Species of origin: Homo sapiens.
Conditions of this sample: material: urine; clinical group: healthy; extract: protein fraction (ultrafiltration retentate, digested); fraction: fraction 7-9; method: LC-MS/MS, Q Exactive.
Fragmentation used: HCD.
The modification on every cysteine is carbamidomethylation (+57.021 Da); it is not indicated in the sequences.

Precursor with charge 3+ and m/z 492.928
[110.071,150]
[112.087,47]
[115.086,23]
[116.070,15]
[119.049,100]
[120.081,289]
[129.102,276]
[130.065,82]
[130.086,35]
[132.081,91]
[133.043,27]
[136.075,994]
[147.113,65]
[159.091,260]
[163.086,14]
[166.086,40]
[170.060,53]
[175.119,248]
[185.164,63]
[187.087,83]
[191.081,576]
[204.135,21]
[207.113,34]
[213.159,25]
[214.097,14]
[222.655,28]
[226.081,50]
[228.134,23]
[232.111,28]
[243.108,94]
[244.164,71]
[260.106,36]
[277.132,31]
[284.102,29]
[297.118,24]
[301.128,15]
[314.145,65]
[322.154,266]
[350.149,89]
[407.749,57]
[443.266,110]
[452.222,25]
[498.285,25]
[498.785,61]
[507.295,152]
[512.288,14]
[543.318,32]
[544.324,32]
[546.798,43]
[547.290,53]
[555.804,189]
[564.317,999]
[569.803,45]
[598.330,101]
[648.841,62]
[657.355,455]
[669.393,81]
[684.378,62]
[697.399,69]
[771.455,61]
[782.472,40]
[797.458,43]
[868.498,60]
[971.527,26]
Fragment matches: 564.317 = y9(2+); 136.075 = imm. Y; 657.355 = y10(2+); 322.154 = a2; 159.091 = imm. W; 175.119 = y1; 555.804 = y9-NH3(2+); 507.295 = y8(2+); 443.266 = y7(2+); 243.108 = NQ internal; 350.149 = b2; 314.145 = NQA internal; 648.841 = y10-NH3(2+); 684.378 = y5-NH3; 498.785 = y8-NH3(2+); 868.498 = y7-NH3; 407.749 = y6(2+); 112.087 = imm. R-NH3; 797.458 = y6-NH3; 222.655 = y3(2+); 498.285 = y8-H2O(2+); 301.128 = WN internal
Peptide candidates:
  YWNQALQELRR: 99%
PTMs: none | Molecular formula: C66H101N21O18 | Explained intensity: 59% | Bond coverage: 7 of 10 | Protein's organism: Homo sapiens | Measured neutral mass: 1475.762 Da | Residues the ladder does not order: L6-E8, L9-R10